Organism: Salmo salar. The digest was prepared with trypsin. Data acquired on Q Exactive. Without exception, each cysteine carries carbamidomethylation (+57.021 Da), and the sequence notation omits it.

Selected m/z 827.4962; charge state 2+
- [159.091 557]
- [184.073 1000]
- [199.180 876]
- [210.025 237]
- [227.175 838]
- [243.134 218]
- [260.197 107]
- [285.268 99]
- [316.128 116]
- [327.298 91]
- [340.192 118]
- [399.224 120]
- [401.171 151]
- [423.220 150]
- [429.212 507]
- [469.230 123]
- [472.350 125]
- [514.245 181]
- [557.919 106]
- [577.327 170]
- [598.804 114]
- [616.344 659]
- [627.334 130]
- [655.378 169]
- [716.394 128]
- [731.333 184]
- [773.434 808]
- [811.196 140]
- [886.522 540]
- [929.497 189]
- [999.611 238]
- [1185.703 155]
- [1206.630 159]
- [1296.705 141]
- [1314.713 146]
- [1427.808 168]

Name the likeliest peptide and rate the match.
{"LIIEWLLGDEVLLK": "confident"}

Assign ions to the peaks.
199.180 is a2; 227.175 is b2; 773.434 is y7; 159.091 is Imm-W; 886.522 is y8; 429.212 is int. IEW; 999.611 is y9; 243.134 is int. IE; 655.378 is b5; 1427.808 is y12; 1185.703 is y10; 1314.713 is y11; 1296.705 is y11-H2O; 472.350 is y4; 399.224 is int. LLGD; 316.128 is int. EW; 260.197 is y2

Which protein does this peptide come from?
Vascular cell adhesion protein 1 isoform X1 (LOC106598299, A0A1S3QXK6), residues 175 to 188.

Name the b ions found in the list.
b2 and b5.

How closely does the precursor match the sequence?
The calculated m/z comes out at 827.4949, for an error of +1.5 ppm.